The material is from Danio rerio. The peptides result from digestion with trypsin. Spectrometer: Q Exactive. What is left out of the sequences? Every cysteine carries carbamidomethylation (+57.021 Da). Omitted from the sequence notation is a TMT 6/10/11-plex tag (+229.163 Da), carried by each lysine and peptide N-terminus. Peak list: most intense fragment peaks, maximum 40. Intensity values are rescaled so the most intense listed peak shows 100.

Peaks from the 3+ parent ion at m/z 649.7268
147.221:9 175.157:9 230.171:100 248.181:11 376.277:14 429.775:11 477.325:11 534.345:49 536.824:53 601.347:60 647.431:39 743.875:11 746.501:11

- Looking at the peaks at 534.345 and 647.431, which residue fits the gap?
  The step is 113.086; leucine or isoleucine (L/I) has residue mass 113.084 and matches it.

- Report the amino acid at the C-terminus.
  K = lysine.

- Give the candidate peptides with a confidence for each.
  AKAEVDEVLGTK
Confidence: 99%

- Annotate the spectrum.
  [(230.171, "cleaved tag"), (376.277, "y1"), (429.775, "b4^2"), (477.325, "y2"), (534.345, "y3"), (536.824, "b6^2"), (601.347, "b7^2"), (647.431, "y4"), (746.501, "y5")]

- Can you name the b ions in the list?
  b4, b6 and b7.

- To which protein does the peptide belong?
  Cholesterol 24-hydroxylase (cyp46a1.2, A0A8M1PH71), residues 339 to 350; the same sequence is also encoded elsewhere (other genes: 4).

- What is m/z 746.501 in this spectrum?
  That peak, m/z 746.501, is y5: the last 5 residues (VLGTK), charge 1+.